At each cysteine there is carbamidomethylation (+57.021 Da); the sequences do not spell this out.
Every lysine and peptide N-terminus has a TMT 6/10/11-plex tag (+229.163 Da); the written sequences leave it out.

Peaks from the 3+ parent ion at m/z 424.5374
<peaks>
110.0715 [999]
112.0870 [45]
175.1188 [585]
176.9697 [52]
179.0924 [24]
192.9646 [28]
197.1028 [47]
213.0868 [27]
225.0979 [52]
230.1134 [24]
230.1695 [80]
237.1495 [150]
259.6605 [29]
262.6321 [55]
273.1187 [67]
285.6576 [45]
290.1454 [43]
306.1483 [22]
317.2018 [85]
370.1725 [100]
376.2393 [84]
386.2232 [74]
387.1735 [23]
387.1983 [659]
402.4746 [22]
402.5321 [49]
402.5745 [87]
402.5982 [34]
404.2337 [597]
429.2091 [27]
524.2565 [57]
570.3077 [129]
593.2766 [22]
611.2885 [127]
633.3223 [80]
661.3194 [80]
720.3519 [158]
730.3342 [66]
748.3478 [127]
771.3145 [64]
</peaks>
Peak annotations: 110.0715 [imm H] | 112.0870 [imm R-NH3] | 175.1188 [y1] | 197.1028 [internal SH-CO] | 213.0868 [internal PD] | 225.0979 [internal SH] | 230.1695 [tag ion] | 262.6321 [y4++] | 273.1187 [y2-NH3] | 290.1454 [y2] | 306.1483 [y5++] | 317.2018 [b1] | 370.1725 [y3-NH3] | 376.2393 [a2] | 386.2232 [b2-H2O] | 387.1983 [y3] | 404.2337 [b2] | 524.2565 [y4] | 593.2766 [y5-H2O] | 611.2885 [y5] | 633.3223 [a4] | 661.3194 [b4] | 720.3519 [a5] | 730.3342 [b5-H2O] | 748.3478 [b5] | 771.3145 [y6]
Candidate sequences:
- SSPCSHPDR: 99%
Modifications: only the fixed ones
Chemical formula: C48[13C]4H83N16[15N]O18S
Theoretical neutral mass: 1270.5927 Da
Precursor mass error: -1.8 ppm
Cleavages seen: 8 of 8
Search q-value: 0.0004

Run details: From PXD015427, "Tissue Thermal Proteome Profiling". Derived from Rattus norvegicus. Thermal proteome profiling is applied to tissues from animals dosed with the histone deacetylase inhibitor panobinostat, and to whole blood, to map proteome-wide thermal stability and organ-specific target and off-target engagement. Samples heated across a temperature range are multiplexed with TMT10 labels, so each run holds several temperature points. Heated tissue or blood lysates processed with modified SP3, trypsin digestion, TMT10 labelling; shotgun LC-MS/MS on Q Exactive and Orbitrap Fusion Lumos. The proteins underwent trypsin digestion. The spectra were recorded with HCD fragmentation.